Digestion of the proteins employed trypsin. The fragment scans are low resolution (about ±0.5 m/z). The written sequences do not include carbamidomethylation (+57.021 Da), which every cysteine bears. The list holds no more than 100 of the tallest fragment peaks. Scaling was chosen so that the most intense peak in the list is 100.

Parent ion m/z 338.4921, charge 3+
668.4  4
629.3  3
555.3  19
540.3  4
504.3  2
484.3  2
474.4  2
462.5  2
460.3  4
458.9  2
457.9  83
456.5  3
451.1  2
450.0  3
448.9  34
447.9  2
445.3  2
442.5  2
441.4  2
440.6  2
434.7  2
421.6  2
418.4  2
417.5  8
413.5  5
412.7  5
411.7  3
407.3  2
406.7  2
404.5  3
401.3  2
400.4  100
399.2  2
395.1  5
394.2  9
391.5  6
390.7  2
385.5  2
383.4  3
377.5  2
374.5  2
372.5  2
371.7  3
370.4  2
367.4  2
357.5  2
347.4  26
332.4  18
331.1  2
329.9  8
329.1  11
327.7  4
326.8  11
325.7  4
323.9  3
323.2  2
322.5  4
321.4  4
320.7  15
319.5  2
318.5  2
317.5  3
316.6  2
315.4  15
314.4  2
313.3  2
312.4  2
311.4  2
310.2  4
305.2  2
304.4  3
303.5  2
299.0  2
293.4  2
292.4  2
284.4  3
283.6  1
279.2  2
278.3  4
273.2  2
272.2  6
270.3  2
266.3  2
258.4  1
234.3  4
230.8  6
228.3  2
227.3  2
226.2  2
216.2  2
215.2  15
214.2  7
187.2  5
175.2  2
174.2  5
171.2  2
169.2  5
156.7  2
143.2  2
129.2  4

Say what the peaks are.
- y5, 629.3
- y5++, 315.4
- y7++, 400.4
- y8++, 457.9
- b2, 215.2
- b3, 272.2
- y8-H2O++, 448.9

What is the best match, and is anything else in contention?
VDGLSDDHR [99%]

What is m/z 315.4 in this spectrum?
You are looking at y5++ at m/z 315.4, which corresponds to the last 5 residues (SDDHR), charge 2+.

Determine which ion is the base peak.
m/z 400.4 represents y7++, namely the last 7 residues (GLSDDHR), charge 2+.

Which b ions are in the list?
b2 and b3.

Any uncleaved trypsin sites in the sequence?
Zero missed sites.